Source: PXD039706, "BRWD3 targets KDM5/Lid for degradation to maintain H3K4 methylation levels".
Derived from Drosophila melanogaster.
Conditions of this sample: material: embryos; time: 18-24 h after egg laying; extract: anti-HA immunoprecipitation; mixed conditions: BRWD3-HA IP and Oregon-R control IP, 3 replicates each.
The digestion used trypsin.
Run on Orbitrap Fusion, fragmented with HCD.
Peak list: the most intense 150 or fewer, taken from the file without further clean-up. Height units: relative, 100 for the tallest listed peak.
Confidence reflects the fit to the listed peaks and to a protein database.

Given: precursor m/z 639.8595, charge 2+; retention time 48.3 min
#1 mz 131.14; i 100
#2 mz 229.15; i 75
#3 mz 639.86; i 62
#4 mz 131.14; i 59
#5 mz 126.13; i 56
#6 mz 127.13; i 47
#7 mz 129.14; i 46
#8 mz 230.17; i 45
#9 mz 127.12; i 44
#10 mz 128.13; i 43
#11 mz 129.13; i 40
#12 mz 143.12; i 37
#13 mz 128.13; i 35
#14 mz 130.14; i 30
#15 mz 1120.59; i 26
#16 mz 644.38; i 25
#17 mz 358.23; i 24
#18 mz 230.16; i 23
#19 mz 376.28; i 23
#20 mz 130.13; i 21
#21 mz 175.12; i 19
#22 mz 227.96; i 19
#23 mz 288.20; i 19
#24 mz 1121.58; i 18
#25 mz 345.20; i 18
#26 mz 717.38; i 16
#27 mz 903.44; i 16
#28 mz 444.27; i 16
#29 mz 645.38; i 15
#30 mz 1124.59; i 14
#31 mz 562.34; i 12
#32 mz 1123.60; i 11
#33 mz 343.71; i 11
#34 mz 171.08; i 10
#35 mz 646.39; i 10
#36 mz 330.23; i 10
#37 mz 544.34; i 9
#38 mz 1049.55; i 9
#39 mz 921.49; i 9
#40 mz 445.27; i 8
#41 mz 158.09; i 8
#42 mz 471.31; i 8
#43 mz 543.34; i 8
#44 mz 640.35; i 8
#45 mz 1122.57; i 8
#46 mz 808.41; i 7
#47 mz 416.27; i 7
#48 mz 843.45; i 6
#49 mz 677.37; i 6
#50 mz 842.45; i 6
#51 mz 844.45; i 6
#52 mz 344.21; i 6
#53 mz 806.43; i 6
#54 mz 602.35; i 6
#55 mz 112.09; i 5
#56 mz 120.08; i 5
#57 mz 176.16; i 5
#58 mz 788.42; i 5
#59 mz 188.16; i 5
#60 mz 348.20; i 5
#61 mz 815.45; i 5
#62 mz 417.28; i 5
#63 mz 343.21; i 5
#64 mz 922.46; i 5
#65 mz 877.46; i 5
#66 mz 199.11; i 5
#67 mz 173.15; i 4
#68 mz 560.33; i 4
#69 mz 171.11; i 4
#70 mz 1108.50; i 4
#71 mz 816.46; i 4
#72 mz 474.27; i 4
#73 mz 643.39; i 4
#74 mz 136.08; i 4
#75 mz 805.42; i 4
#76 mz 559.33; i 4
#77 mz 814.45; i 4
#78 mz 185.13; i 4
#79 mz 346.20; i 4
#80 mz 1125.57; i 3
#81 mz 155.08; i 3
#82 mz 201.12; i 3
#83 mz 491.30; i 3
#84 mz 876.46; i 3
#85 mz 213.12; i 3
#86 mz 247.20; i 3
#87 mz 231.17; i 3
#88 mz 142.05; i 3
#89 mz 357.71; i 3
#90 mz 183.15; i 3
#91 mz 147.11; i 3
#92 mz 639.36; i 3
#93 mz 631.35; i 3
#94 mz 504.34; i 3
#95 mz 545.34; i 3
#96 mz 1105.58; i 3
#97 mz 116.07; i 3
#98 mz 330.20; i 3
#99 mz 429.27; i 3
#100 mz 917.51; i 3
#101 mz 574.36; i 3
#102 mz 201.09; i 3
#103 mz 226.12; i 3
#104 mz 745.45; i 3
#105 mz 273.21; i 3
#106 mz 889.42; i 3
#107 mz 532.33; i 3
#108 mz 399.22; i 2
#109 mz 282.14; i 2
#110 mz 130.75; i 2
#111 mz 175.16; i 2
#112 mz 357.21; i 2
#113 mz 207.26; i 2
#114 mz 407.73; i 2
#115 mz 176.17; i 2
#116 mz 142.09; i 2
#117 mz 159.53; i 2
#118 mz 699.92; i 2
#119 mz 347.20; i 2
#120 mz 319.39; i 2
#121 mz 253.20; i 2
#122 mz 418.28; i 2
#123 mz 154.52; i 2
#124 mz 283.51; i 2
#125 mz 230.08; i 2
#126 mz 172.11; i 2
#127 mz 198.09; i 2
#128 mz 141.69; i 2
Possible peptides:
1) [+229.1629]-QLMDADK[+229.1629] | 99%
Modified residues: a TMT 6/10/11-plex tag on the N-terminus and a TMT 6/10/11-plex tag on K7
Formula: C49[13C]8H97N11[15N]2O17S
Error: -0.8 ppm
Explained intensity: 53%
Bond coverage: 6 of 6
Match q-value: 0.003
Cleavage: one end was not made by the enzyme
Fragment ions:
126.13,tag reporter
127.12,tag reporter
127.13,tag reporter
128.13,tag reporter
128.13,tag reporter
129.13,tag reporter
129.14,tag reporter
130.13,tag reporter
130.14,tag reporter
131.14,tag reporter
131.14,tag reporter
230.17,whole tag
231.17,whole tag M+1
330.23,a1
358.23,b1
376.28,y1
471.31,b2
491.30,y2
562.34,y3
574.36,a3
602.35,b3
631.35,p-NH3++
639.86,p++
677.37,y4
717.38,b4
788.42,b5
808.41,y5
903.44,b6
921.49,y6